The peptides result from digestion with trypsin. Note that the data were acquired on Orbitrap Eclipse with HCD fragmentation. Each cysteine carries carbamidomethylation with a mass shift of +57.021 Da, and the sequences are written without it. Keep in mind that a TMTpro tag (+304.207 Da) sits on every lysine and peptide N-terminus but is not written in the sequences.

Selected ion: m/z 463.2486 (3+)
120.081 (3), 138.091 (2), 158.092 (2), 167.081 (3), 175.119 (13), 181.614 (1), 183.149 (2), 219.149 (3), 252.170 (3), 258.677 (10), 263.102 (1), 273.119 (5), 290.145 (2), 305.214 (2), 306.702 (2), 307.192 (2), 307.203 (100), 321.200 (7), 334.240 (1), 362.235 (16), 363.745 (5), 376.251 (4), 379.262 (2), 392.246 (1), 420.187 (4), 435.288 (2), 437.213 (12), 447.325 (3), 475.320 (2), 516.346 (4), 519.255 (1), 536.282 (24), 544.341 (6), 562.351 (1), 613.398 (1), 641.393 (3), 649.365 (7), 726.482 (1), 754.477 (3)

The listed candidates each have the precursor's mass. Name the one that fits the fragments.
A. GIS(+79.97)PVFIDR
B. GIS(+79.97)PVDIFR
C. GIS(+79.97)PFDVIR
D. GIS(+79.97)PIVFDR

The answer is D.

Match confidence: 0.99
Identified fragments: 120.081 (immonium F); 158.092 (y1-NH3+); 175.119 (y1+); 263.102 (FD internal); 273.119 (y2-NH3+); 290.145 (y2+); 305.214 (cleaved tag); 334.240 (a1+); 362.235 (b1+); 420.187 (y3-NH3+); 437.213 (y3+); 447.325 (a2+); 475.320 (b2+); 519.255 (y4-NH3+); 536.282 (y4+); 544.341 (b3-H3PO4+); 641.393 (b4-H3PO4+); 649.365 (y5+); 754.477 (b5-H3PO4+)